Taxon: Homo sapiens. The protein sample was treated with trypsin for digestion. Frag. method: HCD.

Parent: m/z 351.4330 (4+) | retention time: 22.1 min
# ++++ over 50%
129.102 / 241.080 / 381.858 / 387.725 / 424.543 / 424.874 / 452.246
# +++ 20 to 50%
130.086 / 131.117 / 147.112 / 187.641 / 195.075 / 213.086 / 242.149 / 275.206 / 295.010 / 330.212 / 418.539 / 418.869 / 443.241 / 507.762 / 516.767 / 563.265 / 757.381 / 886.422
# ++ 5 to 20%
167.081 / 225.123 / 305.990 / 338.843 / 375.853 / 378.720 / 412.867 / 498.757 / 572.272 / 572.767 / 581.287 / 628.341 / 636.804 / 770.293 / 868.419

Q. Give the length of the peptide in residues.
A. 11 amino acid residues.

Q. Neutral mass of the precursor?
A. 1401.703 Da. Working: subtract the proton mass 1.00728 from the m/z, then multiply by 4.

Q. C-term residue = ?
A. That is lysine (K).

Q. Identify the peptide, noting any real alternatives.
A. LQEEEDREVKK
Posterior probability: 0.99

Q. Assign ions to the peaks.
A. y1-18 at 129.102; y7(2+) at 452.246; y6(2+) at 387.725; y1 at 147.112; y8(2+) at 516.767; y8-18(2+) at 507.762; y7-18(2+) at 443.241; y1-17 at 130.086; y3(2+) at 187.641; y5(2+) at 330.212; b2 at 242.149; y2 at 275.206; y6-18(2+) at 378.720; b2-17 at 225.123; y9(2+) at 581.287; y10-17(2+) at 636.804